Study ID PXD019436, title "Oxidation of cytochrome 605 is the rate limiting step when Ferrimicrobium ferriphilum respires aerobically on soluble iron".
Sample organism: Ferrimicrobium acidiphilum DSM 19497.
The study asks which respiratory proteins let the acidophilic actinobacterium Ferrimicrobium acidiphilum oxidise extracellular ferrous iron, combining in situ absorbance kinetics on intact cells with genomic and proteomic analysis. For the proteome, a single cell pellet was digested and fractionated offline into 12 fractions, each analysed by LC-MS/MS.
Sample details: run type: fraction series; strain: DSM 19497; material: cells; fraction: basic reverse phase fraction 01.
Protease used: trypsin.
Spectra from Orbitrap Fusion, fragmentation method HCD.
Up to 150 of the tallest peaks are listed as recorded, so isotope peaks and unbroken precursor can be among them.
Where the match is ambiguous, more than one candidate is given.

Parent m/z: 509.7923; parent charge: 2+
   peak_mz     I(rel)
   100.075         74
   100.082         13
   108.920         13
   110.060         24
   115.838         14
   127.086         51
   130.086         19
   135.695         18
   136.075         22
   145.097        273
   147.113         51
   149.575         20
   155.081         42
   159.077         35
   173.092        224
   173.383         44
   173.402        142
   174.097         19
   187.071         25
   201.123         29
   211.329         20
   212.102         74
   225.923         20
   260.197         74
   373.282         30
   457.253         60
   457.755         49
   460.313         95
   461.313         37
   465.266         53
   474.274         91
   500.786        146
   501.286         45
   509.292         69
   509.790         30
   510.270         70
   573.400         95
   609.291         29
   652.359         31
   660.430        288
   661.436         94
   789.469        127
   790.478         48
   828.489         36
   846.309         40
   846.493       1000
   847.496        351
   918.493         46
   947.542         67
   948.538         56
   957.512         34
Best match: ATGESISILK
ID confidence: 99%
Lower-ranked matches: none
Theoretical neutral mass: 1017.5706 Da; Precursor error: -0.6 ppm; Intensity explained: 80%; Bond coverage: 9 of 9; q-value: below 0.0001; Taxon: Ferrimicrobium acidiphilum; Precursor neutral mass: 1017.570 Da; Order not fixed by the main ion series: none
Labelled peaks: 130.086 (y1-NH3), 145.097 (a2), 147.113 (y1), 155.081 (b2-H2O), 159.077 (int TG), 173.092 (b2), 174.097 (b2 iso1), 187.071 (int GE), 201.123 (int SI), 212.102 (b3-H2O), 260.197 (y2), 373.282 (y3), 460.313 (y4), 461.313 (y4 iso1), 465.266 (y9-H2O²⁺), 474.274 (y9²⁺), 500.786 (prec-H2O²⁺), 501.286 (prec-H2O²⁺ iso1), 509.790 (prec²⁺), 573.400 (y5), 660.430 (y6), 661.436 (y6 iso1), 789.469 (y7), 790.478 (y7 iso1), 828.489 (y8-H2O), 846.493 (y8), 847.496 (y8 iso1), 947.542 (y9), 948.538 (y9 iso1)